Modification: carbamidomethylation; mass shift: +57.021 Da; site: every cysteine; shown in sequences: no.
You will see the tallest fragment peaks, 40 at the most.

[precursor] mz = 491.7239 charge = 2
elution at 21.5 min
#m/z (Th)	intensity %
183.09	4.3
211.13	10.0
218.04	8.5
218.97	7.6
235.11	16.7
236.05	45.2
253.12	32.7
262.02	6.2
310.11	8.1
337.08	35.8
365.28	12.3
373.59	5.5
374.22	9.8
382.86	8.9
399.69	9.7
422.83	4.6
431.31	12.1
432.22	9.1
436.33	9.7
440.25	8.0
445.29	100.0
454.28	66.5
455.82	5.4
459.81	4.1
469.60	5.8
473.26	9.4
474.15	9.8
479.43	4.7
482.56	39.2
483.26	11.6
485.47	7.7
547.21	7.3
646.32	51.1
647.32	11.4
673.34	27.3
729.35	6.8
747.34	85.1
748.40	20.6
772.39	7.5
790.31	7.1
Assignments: 236.05 is y_2+ +CG, 337.08 is y_3+ +T, 436.33 is y_4+ +V, 547.21 is b_5+, 646.32 is b_6+ +V, 747.34 is b_7+ +T, 374.22 is b_7++, 454.28 is b_8++ +C, 218.04 is y_2-H2O+, 729.35 is b_7-H2O+, 482.56 is p-H2O++, 647.32 is b_6+ M+1, 748.40 is b_7+ M+1
First choice: RFGADVTCG, 99%
Modifications: only the fixed ones; Calculated mass: 981.4338 Da; Mass error: -0.6 ppm; Explained intensity: 53%; Bonds covered: 4 of 8

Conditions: Sample conditions: run type: standard; material: synthetic tryptic peptide pool. The mass spectrometer used was Orbitrap Fusion ETD, with CID as the fragmentation method. Expect fragment mass errors of up to 0.5 m/z. No biological sample was used; the peptides were synthesised.